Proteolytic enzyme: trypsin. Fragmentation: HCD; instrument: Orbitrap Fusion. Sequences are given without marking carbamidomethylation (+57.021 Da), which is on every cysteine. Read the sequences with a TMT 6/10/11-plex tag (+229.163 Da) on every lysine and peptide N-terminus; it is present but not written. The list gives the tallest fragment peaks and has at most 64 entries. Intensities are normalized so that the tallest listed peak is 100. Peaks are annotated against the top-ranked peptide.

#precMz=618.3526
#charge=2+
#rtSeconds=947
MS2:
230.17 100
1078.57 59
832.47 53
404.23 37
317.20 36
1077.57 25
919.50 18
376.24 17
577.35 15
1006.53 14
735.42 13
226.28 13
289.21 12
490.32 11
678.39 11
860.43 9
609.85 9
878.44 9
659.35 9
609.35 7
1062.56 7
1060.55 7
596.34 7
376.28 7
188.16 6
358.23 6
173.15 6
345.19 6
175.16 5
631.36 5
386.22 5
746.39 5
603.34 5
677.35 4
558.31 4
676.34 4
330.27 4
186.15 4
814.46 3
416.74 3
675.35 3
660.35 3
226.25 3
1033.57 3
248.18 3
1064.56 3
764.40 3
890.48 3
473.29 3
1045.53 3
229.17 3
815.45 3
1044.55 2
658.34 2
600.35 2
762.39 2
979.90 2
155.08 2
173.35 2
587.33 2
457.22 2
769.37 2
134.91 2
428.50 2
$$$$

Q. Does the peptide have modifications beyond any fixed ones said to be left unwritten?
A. No modifications to list.

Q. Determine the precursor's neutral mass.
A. With 1.00728 as the proton mass, (m/z − 1.00728) × 2 = 1234.691 Da.

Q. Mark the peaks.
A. internal PG = 155.08, whole tag = 230.17, a1 = 289.21, b1 = 317.20, a2 = 376.24, b2-H2O = 386.22, b2 = 404.23, y6++ = 416.74, a3 = 473.29, y2 = 490.32, b4 = 558.31, y3 = 577.35, parent-H2O++ = 609.35, parent-H2O++ 13C = 609.85, a5 = 631.36, b5 = 659.35, y4 = 678.39, y5 = 735.42, b6 = 746.39, y6-H2O = 814.46, y6-NH3 = 815.45, y6 = 832.47, b7 = 860.43, y7 = 919.50

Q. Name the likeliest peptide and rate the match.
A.
1. SSPGTSNK 0.99